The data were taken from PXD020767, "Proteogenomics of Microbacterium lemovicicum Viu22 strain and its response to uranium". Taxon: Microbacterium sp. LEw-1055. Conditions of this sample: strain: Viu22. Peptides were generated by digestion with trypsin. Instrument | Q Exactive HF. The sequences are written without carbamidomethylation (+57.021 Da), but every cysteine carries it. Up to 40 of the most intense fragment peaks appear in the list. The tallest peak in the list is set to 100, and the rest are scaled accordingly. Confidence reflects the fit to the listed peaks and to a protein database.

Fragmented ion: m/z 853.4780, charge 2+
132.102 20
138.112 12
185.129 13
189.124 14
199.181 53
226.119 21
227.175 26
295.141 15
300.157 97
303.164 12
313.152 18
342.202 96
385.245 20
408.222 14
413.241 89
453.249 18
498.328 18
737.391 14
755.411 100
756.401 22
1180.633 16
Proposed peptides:
* LLDAIPGASIPLGGGAGGGL (probable, 90%)
Mods: none | Monoisotopic mass: 1704.9410 Da | Precursor mass error: +0.2 ppm | Share of listed intensity explained: 87% | Bond coverage: 8 of 19 | Neutral mass: 1704.941 Da | Residues whose order the peaks leave open: P6-I10, P11-A16
Peaks accounted for: 132.102 y1; 189.124 y2; 303.164 y4; 755.411 y10; 1180.633 y15; 227.175 b2; 342.202 b3; 413.241 b4; 199.181 a2; 385.245 a4; 185.129 internal AI; 226.119 internal PGA; 300.157 internal LDA; 313.152 internal PGAS; 453.249 internal PLGGGA